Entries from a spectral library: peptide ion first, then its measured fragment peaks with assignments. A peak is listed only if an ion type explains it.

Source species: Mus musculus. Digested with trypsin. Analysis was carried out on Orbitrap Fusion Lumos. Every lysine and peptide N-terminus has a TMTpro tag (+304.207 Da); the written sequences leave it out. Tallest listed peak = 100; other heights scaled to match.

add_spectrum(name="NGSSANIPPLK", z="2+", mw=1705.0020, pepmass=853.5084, mz=[305.214, 419.256, 451.319, 564.401, 650.343, 661.455, 721.385, 758.508, 807.425, 835.422, 920.510, 948.504], i=[21, 6, 33, 5, 7, 18, 7, 100, 5, 57, 14, 44], assignment=["tag ion", "b1+", "y1+", "y2+", "b4+", "y3+", "b5+", "y4+", "a6+", "b6+", "a7+", "b7+"])
Estimated confidence: firm

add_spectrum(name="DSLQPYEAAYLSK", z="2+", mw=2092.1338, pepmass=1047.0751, mz=[305.214, 390.165, 420.241, 451.320, 507.273, 538.352, 592.362, 620.357, 651.435, 720.422, 748.415, 814.500, 885.541, 1008.530, 1345.727], i=[24, 14, 46, 33, 27, 44, 19, 45, 41, 22, 100, 25, 17, 16, 22], assignment=["tag ion", "PYE internal", "b1+", "y1+", "b2+", "y2+", "a3+", "b3+", "y3+", "a4+", "b4+", "y4+", "y5+", "b6+", "y9+"])
Estimated confidence: firm

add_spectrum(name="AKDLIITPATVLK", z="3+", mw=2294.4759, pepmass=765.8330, mz=[169.098, 252.133, 270.145, 305.215, 376.252, 404.781, 451.320, 564.404, 663.472, 835.556, 923.582, 932.610, 1033.659, 1036.666, 1121.753, 1146.746, 1149.750, 1262.834, 1345.873, 1363.880], i=[5, 6, 9, 16, 9, 7, 65, 56, 19, 8, 68, 62, 22, 76, 22, 6, 100, 60, 19, 47], assignment=["PA internal", "TPA-H2O internal", "TPA internal", "tag ion", "b1+", "b2++", "y1+", "y2+", "y3+", "y5+", "b3+", "y6+", "y7+", "b4+", "a5+", "y8+", "b5+", "b6+", "b7-H2O+", "b7+"])
Estimated confidence: firm